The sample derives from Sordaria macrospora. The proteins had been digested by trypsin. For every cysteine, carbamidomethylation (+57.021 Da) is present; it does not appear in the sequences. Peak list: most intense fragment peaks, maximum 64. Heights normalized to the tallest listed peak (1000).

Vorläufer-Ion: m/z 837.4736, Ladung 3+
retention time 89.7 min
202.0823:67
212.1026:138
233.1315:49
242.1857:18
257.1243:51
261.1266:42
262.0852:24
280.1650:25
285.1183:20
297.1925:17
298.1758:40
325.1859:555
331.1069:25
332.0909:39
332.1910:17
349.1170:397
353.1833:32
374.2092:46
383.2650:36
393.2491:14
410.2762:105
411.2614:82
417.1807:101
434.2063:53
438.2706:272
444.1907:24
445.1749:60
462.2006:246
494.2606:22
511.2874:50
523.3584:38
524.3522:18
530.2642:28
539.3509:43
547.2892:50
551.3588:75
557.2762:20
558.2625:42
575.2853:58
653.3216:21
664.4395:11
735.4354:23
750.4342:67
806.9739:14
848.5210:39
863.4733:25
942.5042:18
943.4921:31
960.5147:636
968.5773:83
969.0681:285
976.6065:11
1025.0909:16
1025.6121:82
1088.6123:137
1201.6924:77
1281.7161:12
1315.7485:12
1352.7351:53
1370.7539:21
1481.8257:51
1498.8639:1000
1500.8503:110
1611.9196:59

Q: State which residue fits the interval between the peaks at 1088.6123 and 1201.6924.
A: Peak-to-peak difference 113.0801; matches leucine or isoleucine (L/I), residue mass 113.0841.

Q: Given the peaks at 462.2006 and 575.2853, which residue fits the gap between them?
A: A gap of 113.0847 fits leucine or isoleucine (L/I), residue mass 113.0841.

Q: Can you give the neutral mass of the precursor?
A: Result 2509.399 Da; calc: (m/z − 1.00728) × 3.

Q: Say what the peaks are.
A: y3 (332.1910); y6 (653.3216); y8 (863.4733); y9 (960.5147); y10 (1088.6123); y11 (1201.6924); y14 (1498.8639); y15 (1611.9196); y18 2+ (968.5773); y19 2+ (1025.0909); b2 (202.0823); b3 (349.1170); b4 (462.2006); b5 (575.2853); y9-H2O (942.5042); y9-NH3 (943.4921); y14-NH3 (1481.8257); b3-CH4SO (285.1183); b3-H2O (331.1069); b3-NH3 (332.0909); b4-H2O (444.1907); b4-NH3 (445.1749); b5-CH4SO (511.2874); b5-H2O (557.2762); b5-NH3 (558.2625); a4 (434.2063); a5 (547.2892); internal PN (212.1026); internal M[Oxidation]I-CO (233.1315); internal IK (242.1857); internal M[Oxidation]I (261.1266); internal NM[Oxidation] (262.0852); internal IPS-H2O (280.1650); internal IPS (298.1758); internal LPN (325.1859); internal M[Oxidation]IL (374.2092); internal LIPS (411.2614); internal ILPN (438.2706); internal PSLIK (539.3509)

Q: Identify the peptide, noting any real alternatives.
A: {"SNM[Oxidation]ILPNLIPSLIKPPISSFNAK": 0.99}

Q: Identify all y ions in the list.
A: y3, y6, y8, y9, y10, y11, y14, y15, y18 and y19.